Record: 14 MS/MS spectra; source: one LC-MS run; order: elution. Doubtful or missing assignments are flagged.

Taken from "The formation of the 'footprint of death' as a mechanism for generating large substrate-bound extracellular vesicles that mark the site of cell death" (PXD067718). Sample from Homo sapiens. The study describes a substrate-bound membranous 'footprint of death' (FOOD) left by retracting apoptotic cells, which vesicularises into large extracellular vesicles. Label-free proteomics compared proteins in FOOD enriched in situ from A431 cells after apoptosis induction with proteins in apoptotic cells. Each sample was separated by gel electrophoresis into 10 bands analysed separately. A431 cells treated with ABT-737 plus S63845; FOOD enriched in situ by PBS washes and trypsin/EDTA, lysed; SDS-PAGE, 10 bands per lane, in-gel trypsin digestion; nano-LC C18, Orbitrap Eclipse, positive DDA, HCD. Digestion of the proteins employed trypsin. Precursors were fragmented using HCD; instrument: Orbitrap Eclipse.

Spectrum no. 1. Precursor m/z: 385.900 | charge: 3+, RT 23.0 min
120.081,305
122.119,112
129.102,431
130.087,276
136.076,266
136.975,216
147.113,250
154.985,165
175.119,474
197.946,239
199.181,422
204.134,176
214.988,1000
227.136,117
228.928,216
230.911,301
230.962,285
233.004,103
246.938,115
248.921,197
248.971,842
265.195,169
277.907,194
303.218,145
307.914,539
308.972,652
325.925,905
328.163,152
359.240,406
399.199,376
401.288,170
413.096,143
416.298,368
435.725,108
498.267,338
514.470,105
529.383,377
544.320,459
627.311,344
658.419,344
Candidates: no peptide assigned

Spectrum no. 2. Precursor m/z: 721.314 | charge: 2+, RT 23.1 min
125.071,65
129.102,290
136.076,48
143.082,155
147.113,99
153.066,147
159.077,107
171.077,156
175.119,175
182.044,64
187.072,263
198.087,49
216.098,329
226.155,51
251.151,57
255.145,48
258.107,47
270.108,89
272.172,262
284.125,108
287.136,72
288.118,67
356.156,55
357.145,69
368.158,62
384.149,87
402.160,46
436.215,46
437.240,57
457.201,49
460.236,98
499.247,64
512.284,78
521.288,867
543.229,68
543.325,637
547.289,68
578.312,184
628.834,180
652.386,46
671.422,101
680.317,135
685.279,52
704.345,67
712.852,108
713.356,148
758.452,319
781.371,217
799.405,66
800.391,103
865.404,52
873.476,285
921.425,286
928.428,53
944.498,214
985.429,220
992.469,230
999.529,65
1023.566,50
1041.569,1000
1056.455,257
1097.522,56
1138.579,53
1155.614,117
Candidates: {"[Acetyl]-GASQAGM[Oxidation]TGYGMPR": "likely, 80%"}
Peak identities: 921.425 [y9-CH4SO+] | 272.172 [y2+] | 1056.455 [y10+] | 992.469 [y10-CH4SO+] | 985.429 [y9+] | 781.371 [y7+] | 175.119 [y1+] | 171.077 [b2+] | 143.082 [a2+] | 153.066 [b2-H2O+] | 680.317 [y6+] | 460.236 [y4+] | 287.136 [internal ASQ] | 368.158 [b4-H2O+] | 457.201 [b5+] | 255.145 [y2-NH3+] | 136.076 [imm Y] | 258.107 [b3+]

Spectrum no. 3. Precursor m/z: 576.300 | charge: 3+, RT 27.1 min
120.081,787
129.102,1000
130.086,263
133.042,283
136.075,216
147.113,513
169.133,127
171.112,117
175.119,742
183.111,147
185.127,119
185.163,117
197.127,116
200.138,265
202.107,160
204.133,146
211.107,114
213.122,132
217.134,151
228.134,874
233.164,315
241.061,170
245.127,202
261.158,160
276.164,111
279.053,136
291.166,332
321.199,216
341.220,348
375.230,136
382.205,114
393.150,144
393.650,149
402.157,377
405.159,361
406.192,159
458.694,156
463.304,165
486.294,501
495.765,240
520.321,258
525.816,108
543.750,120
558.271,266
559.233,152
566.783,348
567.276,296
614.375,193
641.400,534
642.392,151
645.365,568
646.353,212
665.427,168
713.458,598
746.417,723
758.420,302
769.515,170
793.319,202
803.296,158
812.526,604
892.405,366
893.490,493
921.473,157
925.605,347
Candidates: no peptide assigned

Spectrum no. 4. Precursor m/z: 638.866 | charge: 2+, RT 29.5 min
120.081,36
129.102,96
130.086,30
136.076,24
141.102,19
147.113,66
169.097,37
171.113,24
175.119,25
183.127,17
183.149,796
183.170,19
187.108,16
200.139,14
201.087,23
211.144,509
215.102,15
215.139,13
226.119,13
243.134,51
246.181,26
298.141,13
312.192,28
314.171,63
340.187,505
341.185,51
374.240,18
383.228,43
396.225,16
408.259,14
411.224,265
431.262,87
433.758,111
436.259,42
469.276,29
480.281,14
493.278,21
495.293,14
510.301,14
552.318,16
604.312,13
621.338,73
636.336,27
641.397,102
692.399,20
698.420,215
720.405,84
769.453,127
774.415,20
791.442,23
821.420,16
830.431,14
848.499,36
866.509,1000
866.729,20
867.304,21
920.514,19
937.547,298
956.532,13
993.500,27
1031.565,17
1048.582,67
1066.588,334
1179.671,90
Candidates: {"PLEAPAGPLGQVK": "near certain, 99%"}
Molecular formula: C58H97N15O17
Monoisotopic mass: 1275.7187 Da
Specificity: one end was not made by the enzyme
Residues the ladder does not order: P8-L9
Peak identities: 866.509 [y9+] | 183.149 [a2+] | 211.144 [b2+] | 340.187 [b3+] | 1066.588 [y11+] | 937.547 [y10+] | 411.224 [b4+] | 698.420 [y7+] | 769.453 [y8+] | 433.758 [y9++] | 641.397 [y6+] | 129.102 [y1-H2O+] | 1179.671 [y12+] | 431.262 [y4+] | 1048.582 [y11-H2O+] | 147.113 [y1+] | 314.171 [internal LEA] | 243.134 [internal LE] | 383.228 [a4+] | 169.097 [internal AP] | 130.086 [y1-NH3+] | 469.276 [y10++] | 312.192 [a3+] | 636.336 [b7+] | 246.181 [y2+] | 171.113 [internal LG] | 201.087 [internal EA] | 493.278 [internal PAGPLG] | 920.514 [y10-NH3+] | 141.102 [internal AP-CO] | 374.240 [y3+] | 396.225 [internal PLGQ] | 495.293 [internal PLGQV] | 298.141 [internal EAP] | 215.139 [internal LE-CO] | 226.119 [internal PAG]

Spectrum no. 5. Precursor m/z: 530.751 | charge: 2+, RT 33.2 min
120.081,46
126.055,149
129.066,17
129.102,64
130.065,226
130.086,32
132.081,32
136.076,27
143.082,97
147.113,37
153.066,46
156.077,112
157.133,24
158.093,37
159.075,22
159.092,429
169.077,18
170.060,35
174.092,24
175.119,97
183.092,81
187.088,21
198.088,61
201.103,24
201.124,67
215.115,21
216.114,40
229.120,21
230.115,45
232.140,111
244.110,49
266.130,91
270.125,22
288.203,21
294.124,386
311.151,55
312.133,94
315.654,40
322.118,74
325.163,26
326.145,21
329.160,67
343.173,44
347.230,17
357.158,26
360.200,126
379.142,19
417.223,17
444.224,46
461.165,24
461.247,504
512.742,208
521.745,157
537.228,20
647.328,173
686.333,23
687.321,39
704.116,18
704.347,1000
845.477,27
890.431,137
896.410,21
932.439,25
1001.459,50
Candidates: {"[Acetyl]-QWGWTQGR": "very likely, 90%"}
Molecular formula: C48H65N15O13
Monoisotopic mass: 1059.4886 Da
Residues the ladder does not order: none
Peak identities: 704.347 [y6+] | 461.247 [y4+] | 159.092 [imm W] | 647.328 [y5+] | 521.745 [p-H2O++] | 890.431 [y7+] | 360.200 [y3+] | 232.140 [y2+] | 143.082 [a1+] | 175.119 [y1+] | 329.160 [a2+] | 244.110 [internal WG] | 444.224 [y4-NH3+] | 230.115 [internal TQ] | 343.173 [y3-NH3+] | 315.654 [y5-NH3++] | 216.114 [internal WG-CO] | 687.321 [y6-NH3+] | 158.093 [y1-NH3+] | 357.158 [b2+] | 686.333 [y6-H2O+] | 215.115 [y2-NH3+]

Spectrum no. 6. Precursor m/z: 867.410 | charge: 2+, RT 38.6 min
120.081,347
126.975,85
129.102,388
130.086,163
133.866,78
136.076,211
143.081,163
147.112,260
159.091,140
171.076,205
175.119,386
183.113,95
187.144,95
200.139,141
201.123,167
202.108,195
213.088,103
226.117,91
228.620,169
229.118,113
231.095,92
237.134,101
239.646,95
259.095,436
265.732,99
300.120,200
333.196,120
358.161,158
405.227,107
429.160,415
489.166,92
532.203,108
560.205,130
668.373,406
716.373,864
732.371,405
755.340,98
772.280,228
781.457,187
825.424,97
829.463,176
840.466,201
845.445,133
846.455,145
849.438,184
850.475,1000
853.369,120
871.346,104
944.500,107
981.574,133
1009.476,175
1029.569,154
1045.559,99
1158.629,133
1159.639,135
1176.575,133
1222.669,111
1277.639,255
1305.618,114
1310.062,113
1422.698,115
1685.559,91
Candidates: {"[Acetyl]-GAEEM[Oxidation]ETVIPVDVMR": "likely, 80%", "[Acetyl]-GAEEMETVIPVDVM[Oxidation]R": "long shot, 5%"}
Peak identities for the first candidate: 716.373 [y6+] | 429.160 [b4+] | 175.119 [y1+] | 171.076 [b2+] | 300.120 [b3+] | 829.463 [y7+] | 143.081 [a2+] | 1029.569 [y9+] | 1159.639 [y10+ isotope] | 1158.629 [y10+] | 405.227 [y3+]

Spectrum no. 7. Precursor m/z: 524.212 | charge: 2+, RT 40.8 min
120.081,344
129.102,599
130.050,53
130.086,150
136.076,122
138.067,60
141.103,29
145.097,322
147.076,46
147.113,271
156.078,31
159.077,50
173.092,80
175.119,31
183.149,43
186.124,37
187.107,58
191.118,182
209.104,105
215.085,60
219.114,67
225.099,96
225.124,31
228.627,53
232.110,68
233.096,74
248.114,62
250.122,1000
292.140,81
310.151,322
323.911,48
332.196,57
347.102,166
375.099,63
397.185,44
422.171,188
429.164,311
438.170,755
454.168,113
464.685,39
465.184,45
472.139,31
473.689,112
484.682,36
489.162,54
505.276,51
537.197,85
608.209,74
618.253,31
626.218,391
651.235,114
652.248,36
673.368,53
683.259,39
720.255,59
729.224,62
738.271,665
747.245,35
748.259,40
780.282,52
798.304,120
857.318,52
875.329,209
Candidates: {"TAHSNDGDCK": "near certain, 99%"}
Molecular formula: C39H62N14O18S
Monoisotopic mass: 1046.4087 Da
Residues the ladder does not order: G7-D8
Peak identities: 250.122 [y2+] | 438.170 [y8++] | 738.271 [y7+] | 129.102 [y1-H2O+] | 145.097 [a2+] | 310.151 [b3+] | 429.164 [y8-H2O++] | 147.113 [y1+] | 875.329 [y8+] | 422.171 [y4+] | 130.086 [y1-NH3+] | 798.304 [b8+] | 651.235 [y6+] | 454.168 [internal HSND] | 473.689 [y9++] | 209.104 [internal AH] | 225.099 [internal HS] | 537.197 [y5+] | 292.140 [b3-H2O+] | 173.092 [b2+] | 233.096 [y2-NH3+] | 232.110 [y2-H2O+] | 720.255 [y7-H2O+] | 857.318 [y8-H2O+] | 465.184 [y9-H2O++ isotope] | 397.185 [b4+] | 464.685 [y9-H2O++]

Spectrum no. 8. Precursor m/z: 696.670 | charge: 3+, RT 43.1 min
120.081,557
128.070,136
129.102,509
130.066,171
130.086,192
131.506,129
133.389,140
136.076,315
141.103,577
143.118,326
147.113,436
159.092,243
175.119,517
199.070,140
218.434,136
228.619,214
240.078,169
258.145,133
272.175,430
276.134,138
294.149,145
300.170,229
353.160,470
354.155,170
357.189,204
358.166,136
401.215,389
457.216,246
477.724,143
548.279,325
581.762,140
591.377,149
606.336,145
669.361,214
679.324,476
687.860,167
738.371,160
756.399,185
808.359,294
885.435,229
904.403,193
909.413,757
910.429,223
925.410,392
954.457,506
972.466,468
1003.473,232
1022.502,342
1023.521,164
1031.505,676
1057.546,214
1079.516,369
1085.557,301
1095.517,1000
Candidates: {"[Acetyl]-RLEDLSESIVNDFAYM[Oxidation]K": "likely, 75%"}
Peak identities: 120.081 [imm F] | 129.102 [y1-H2O+] | 954.457 [b8-H2O+] | 972.466 [b8+] | 147.113 [y1+] | 136.076 [imm Y] | 1085.557 [b9+] | 457.216 [y3+] | 1003.473 [y8+] | 885.435 [b7+] | 669.361 [b5+] | 904.403 [y7+] | 130.086 [y1-NH3+] | 756.399 [b6+] | 738.371 [b6-H2O+] | 294.149 [y2+] | 477.724 [b8-H2O++] | 358.166 [internal LED]

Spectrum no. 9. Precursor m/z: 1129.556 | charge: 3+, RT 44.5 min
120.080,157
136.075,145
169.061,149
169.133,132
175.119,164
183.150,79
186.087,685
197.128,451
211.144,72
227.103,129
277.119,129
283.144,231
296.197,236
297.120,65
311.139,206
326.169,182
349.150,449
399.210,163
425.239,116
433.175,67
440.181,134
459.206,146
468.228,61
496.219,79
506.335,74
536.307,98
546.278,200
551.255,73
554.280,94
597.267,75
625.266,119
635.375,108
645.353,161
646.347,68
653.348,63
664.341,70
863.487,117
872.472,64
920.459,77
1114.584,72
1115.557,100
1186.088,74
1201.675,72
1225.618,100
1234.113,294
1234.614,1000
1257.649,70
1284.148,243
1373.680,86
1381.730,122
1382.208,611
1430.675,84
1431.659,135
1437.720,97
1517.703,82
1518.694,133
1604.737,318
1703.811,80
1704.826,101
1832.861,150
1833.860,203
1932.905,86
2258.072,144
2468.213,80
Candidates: {"GQYFEPVVPLPDLVEVSSGEENEQVVFSHR": "near certain, 99%"}
Molecular formula: C152H228N38O50
Monoisotopic mass: 3385.6467 Da
Specificity: one end was not made by the enzyme
Residues the ladder does not order: G1-Q2, P6-V8, P9-V14, G19-E21, N22-E23, Q24-V25, S28-H29
Peak identities: 186.087 [b2+] | 349.150 [b3+] | 1604.737 [y14+] | 1234.113 [y22++] | 296.197 [internal PVV] | 1833.860 [y16+ isotope] | 546.278 [y4+] | 326.169 [internal EPV] | 175.119 [y1+] | 399.210 [y3+] | 645.353 [y5+] | 120.080 [imm F] | 1832.861 [y16+] | 169.061 [b2-NH3+] | 136.075 [imm Y] | 440.181 [internal YFE] | 1518.694 [y13+ isotope] | 1381.730 [y25++] | 625.266 [b5+] | 425.239 [internal EPVV] | 635.375 [internal PLPDLV] | 1704.826 [y15+ isotope] | 1115.557 [y9+] | 1225.618 [y22-NH3++] | 536.307 [internal PLPDL] | 1437.720 [b13-H2O+] | 554.280 [internal PDLVE] | 1430.675 [y12+] | 1517.703 [y13+] | 1703.811 [y15+] | 496.219 [b4+] | 920.459 [b8+] | 597.267 [a5+] | 506.335 [internal PVVPL] | 872.472 [y7+] | 653.348 [internal PDLVEV] | 468.228 [a4+]

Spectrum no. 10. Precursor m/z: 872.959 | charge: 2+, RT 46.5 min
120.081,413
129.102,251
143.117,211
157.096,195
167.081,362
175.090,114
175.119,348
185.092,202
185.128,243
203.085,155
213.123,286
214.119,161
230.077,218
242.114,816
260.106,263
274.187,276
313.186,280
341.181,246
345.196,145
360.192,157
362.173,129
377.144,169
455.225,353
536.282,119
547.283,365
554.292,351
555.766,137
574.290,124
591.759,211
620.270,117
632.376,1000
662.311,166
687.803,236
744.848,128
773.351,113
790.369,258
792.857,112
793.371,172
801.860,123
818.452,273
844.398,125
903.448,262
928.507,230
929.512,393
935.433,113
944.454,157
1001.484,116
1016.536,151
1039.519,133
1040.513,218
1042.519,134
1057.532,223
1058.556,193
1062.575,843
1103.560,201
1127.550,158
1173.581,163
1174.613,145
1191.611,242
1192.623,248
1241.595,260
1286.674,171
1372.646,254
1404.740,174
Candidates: {"[Acetyl]-AAGVNVEPFWPGLFAK": "very likely, 90%"}
Molecular formula: C85H121N19O21
Monoisotopic mass: 1743.8984 Da
Residues the ladder does not order: A1-A2, P8-F9, P11-K16
Peak identities: 632.376 [y6+] | 1062.575 [y9+] | 242.114 [b3+] | 120.081 [imm F] | 167.081 [b2-H2O+] | 455.225 [b5+] | 554.292 [b6+] | 313.186 [a4+] | 818.452 [y7+] | 129.102 [y1-H2O+] | 1192.623 [y10+ isotope] | 341.181 [b4+] | 1191.611 [y10+] | 185.092 [b2+] | 157.096 [a2+] | 1404.740 [y12+] | 214.119 [a3+] | 536.282 [b6-H2O+]

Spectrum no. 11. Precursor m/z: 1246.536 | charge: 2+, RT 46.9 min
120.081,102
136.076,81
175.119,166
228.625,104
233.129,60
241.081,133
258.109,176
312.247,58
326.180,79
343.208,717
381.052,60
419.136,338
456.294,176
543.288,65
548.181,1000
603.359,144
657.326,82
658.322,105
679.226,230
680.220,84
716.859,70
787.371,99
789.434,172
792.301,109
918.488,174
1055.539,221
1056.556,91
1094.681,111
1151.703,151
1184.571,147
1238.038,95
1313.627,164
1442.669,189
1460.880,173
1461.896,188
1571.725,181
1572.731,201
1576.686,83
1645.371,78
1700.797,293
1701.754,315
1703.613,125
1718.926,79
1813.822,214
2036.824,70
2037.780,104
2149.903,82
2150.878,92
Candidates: {"C[Carbamidomethyl]FQ[Ammonia-loss]EMLEEEEEHEWFIPAR": "likely, 75%"}
Peak identities: 548.181 [b4+] | 343.208 [y3+] | 419.136 [b3+] | 679.226 [b5+] | 1055.539 [y8+] | 1813.822 [y14+] | 1572.731 [y12+ isotope] | 1442.669 [y11+] | 1571.725 [y12+] | 456.294 [y4+] | 918.488 [y7+] | 789.434 [y6+] | 175.119 [y1+] | 1313.627 [y10+] | 1184.571 [y9+] | 603.359 [y5+] | 241.081 [internal Q[Ammonia-loss]E] | 1703.613 [b13+] | 792.301 [b6+] | 120.081 [imm F] | 1238.038 [p-NH3++] | 657.326 [y10++] | 326.180 [y3-NH3+]

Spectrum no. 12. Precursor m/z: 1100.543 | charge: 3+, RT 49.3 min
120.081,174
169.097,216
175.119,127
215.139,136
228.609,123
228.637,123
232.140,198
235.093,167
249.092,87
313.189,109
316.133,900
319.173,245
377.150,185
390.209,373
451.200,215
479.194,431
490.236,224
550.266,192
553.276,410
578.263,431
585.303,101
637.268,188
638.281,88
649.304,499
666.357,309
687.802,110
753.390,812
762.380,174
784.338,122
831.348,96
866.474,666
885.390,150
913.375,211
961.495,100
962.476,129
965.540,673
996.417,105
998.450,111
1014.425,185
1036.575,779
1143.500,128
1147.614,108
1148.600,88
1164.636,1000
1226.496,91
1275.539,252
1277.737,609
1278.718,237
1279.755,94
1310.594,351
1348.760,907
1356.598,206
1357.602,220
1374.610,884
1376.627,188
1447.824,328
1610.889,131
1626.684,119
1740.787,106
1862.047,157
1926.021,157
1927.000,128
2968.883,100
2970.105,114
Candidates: {"MTQIM[Dioxidation]FETFNVPAM[Oxidation]YVAIQAVLSLYASGR": "toss-up, 45%", "M[Dioxidation]TQIMFETFNVPAM[Oxidation]YVAIQAVLSLYASGR": "toss-up, 40%"}
Peak identities for the first candidate: 1164.636 [y11+] | 1348.760 [y13+] | 316.133 [internal PAM[Oxidation]] | 1374.610 [b11+] | 753.390 [y7+] | 1036.575 [y10+] | 965.540 [y9+] | 866.474 [y8+] | 649.304 [internal PAM[Oxidation]YVA] | 578.263 [internal PAM[Oxidation]YV] | 479.194 [internal PAM[Oxidation]Y] | 553.276 [y5+] | 390.209 [y4+] | 1447.824 [y14+] | 666.357 [y6+] | 1275.539 [b10+] | 319.173 [y3+] | 1357.602 [b11-H2O+ isotope] | 169.097 [internal PA] | 913.375 [b7+] | 1356.598 [b11-H2O+] | 232.140 [y2+] | 637.268 [b5+] | 1014.425 [b8+] | 120.081 [imm F] | 1926.021 [y18+] | 885.390 [a7+] | 1610.889 [y15+] | 175.119 [y1+] | 784.338 [b6+] | 313.189 [internal AIQ] | 1147.614 [y11-NH3+] | 996.417 [b8-H2O+]

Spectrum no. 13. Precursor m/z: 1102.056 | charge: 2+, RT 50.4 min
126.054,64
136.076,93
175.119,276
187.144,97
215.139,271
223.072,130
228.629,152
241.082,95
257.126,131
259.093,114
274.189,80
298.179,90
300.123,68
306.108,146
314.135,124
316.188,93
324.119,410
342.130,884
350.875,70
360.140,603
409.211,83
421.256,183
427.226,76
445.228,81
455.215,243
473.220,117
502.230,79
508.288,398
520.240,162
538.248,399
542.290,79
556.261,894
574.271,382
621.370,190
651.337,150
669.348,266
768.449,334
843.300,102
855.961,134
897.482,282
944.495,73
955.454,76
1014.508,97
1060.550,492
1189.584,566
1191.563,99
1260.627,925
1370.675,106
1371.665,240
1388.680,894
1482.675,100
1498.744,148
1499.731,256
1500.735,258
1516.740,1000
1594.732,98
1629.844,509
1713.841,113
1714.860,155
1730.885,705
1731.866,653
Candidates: {"[Acetyl]-ESTITLQQAEYEFLSFVR": "very likely, 85%"}
Molecular formula: C100H151N23O33
Monoisotopic mass: 2202.0845 Da
Residues the ladder does not order: E1-S2
Peak identities: 1516.740 [y12+] | 1260.627 [y10+] | 556.261 [b5-H2O+] | 1388.680 [y11+] | 342.130 [b3-H2O+] | 1730.885 [y14+] | 360.140 [b3+] | 1189.584 [y9+] | 1629.844 [y13+] | 1060.550 [y8+] | 508.288 [y4+] | 574.271 [b5+] | 768.449 [y6+] | 897.482 [y7+] | 175.119 [y1+] | 215.139 [internal TI] | 669.348 [b6-H2O+] | 1500.735 [y12-NH3+ isotope] | 1499.731 [y12-NH3+] | 455.215 [b4-H2O+] | 1371.665 [y11-NH3+] | 621.370 [y5+] | 421.256 [y3+] | 1498.744 [y12-H2O+] | 257.126 [internal QQ] | 473.220 [b4+] | 259.093 [b2+] | 1713.841 [y14-NH3+] | 1370.675 [y11-H2O+] | 187.144 [internal TI-CO] | 1014.508 [b9+] | 241.082 [b2-H2O+] | 316.188 [internal TIT] | 136.076 [imm Y] | 445.228 [a4+] | 274.189 [y2+]

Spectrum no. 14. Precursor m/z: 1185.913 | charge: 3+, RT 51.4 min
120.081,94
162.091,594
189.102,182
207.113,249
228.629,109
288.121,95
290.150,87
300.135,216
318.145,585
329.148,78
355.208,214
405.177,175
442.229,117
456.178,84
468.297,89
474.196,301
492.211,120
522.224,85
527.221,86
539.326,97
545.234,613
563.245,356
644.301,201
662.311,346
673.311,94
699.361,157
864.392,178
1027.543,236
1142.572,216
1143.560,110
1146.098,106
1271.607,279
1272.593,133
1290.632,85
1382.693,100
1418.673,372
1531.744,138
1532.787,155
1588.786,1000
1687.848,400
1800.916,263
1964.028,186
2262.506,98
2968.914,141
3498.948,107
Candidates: {"[Acetyl]-FQSSAVMALQEASEAYLVGLFEDTNLC[Carbamidomethyl]AIHAK": "very likely, 90%"}
Molecular formula: C157H243N39O51S2
Monoisotopic mass: 3554.7062 Da
Residues the ladder does not order: F1-Q2, M7-A8, L9-A15, T24-L26, H30-K32
Peak identities: 1588.786 [y14+] | 545.234 [b5-H2O+] | 162.091 [a1+] | 318.145 [b2+] | 1687.848 [y15+] | 1418.673 [y12+] | 563.245 [b5+] | 662.311 [b6+] | 474.196 [b4-H2O+] | 1271.607 [y11+] | 1800.916 [y16+] | 1027.543 [y9+] | 300.135 [b2-H2O+] | 1142.572 [y10+] | 355.208 [y3+] | 644.301 [b6-H2O+] | 1964.028 [y17+] | 864.392 [b8+] | 405.177 [b3+] | 699.361 [y6+] | 1532.787 [y28++] | 1531.744 [y13+] | 492.211 [b4+] | 442.229 [internal ALQE] | 539.326 [y5+] | 288.121 [internal EAS] | 120.081 [imm F] | 468.297 [y4+] | 290.150 [a2+] | 329.148 [internal QEA]